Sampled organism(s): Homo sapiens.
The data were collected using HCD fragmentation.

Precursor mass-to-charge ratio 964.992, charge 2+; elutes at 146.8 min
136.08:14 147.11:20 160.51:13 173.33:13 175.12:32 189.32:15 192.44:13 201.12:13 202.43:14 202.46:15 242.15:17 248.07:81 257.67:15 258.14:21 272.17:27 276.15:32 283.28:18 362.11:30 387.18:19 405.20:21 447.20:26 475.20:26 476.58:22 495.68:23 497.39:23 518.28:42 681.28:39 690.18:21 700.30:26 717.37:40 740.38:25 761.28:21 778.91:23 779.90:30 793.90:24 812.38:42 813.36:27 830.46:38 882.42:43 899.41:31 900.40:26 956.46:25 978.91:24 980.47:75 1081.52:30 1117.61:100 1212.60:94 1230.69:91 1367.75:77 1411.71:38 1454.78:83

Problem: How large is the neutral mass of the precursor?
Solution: Neutral mass = 2 × (m/z − 1.00728) = 1927.969 Da.

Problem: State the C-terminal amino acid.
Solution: K (lysine).

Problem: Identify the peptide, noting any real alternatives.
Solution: SC(cam)NISHLSSLIAQLEEK
Posterior probability: 99%
Competing matches: n/a

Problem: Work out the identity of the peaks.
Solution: 147.11 [y1] | 201.12 [internal IS] | 242.15 [internal QL] | 248.07 [b2] | 258.14 [y2-H2O] | 276.15 [y2] | 362.11 [b3] | 387.18 [y3-H2O] | 405.20 [y3] | 447.20 [a4] | 475.20 [b4] | 518.28 [y4] | 681.28 [b6-H2O] | 717.37 [y6] | 812.38 [b7] | 830.46 [y7] | 899.41 [b8] | 956.46 [precursor-NH3++] | 1081.52 [b10-H2O] | 1117.61 [y10] | 1212.60 [b11] | 1230.69 [y11] | 1367.75 [y12] | 1411.71 [b13] | 1454.78 [y13]